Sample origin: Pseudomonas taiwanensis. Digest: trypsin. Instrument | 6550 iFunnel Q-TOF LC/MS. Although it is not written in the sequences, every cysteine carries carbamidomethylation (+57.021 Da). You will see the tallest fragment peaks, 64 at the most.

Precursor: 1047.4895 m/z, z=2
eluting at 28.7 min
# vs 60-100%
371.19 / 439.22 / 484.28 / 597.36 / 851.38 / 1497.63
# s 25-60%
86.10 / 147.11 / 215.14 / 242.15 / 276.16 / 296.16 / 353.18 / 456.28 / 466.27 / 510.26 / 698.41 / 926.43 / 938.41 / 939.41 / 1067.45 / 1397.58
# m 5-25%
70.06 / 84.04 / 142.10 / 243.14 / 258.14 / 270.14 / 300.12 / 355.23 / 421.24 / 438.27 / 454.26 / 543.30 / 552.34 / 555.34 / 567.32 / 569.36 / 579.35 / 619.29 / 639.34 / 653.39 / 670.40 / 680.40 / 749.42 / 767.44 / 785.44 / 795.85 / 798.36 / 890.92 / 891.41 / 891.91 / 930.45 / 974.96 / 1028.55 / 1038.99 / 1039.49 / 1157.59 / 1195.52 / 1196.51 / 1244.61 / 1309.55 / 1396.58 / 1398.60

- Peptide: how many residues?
  The peptide has 19 residues.

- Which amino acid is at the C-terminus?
  Lysine, symbol K.

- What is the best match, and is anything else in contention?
  #1 EIAGLITSNQESPDEAYEK (prob. 0.99)

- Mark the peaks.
  y(1) at 147.11, y(2) at 276.16, y(3) at 439.22, y(4) at 510.26, y(7) at 851.38, y(8) at 938.41, y(9) at 1067.45, y(10) at 1195.52, y(11) at 1309.55, y(12) at 1396.58, y(13) at 1497.63, y(16)++ at 890.92, y(17)++ at 926.43, b(2) at 243.14, b(4) at 371.19, b(5) at 484.28, b(6) at 597.36, b(7) at 698.41, b(8) at 785.44, y(2)-H2O at 258.14, b(3)-H2O at 296.16, b(4)-H2O at 353.18, b(5)-H2O at 466.27, b(6)-H2O at 579.35, b(7)-H2O at 680.40, a(2) at 215.14, a(5) at 456.28, a(6) at 569.36, precursor-NH3++ at 1038.99, IAG internal at 242.15, IAGL internal at 355.23, immonium P at 70.06, immonium E-H2O at 84.04, immonium L/I at 86.10, y(8) isotope at 939.41, precursor-NH3++ isotope at 1039.49, y(12) isotope at 1397.58

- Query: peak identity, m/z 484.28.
  mz=484.28; ion=b(5); description=the first 5 residues (EIAGL), charge 1+